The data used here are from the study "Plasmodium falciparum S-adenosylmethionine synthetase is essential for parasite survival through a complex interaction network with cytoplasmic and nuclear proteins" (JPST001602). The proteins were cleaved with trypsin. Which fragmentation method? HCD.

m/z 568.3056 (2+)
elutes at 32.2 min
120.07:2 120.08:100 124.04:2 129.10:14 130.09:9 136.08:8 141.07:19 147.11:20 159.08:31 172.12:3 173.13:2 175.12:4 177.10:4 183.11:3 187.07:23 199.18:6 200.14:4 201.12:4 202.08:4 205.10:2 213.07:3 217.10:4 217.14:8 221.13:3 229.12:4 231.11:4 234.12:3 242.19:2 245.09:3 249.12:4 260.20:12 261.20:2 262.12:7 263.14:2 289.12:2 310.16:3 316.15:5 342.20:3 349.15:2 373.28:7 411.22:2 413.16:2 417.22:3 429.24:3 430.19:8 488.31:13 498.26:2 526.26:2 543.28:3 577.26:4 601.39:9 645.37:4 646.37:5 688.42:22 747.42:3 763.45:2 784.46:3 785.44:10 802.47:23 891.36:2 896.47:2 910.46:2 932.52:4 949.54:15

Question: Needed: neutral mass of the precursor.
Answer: A neutral mass of 1134.597 Da follows from (m/z − 1.00728) × 2.

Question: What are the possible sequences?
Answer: GEFNSIDILK (prob. 0.99)

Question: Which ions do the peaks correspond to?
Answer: 120.08 Imm-F | 159.08 a_2 | 802.47 y_7 | 187.07 b_2 | 688.42 y_6 | 147.11 y_1 | 949.54 y_8 | 129.10 y_1-H2O | 488.31 y_4 | 260.20 y_2 | 785.44 y_7-NH3 | 130.09 y_1-NH3 | 601.39 y_5 | 430.19 NSID internal | 262.12 FN internal | 373.28 y_3 | 316.15 SID internal | 932.52 y_8-NH3 | 201.12 SI internal | 229.12 ID internal | 202.08 NS internal | 429.24 SIDI internal | 342.20 IDI internal | 784.46 y_7-H2O | 234.12 FN-CO internal | 183.11 SI-H2O internal | 349.15 FNS internal | 173.13 SI-CO internal | 242.19 y_2-H2O

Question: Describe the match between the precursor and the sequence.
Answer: Calc. m/z 568.3033, error +4.0 ppm.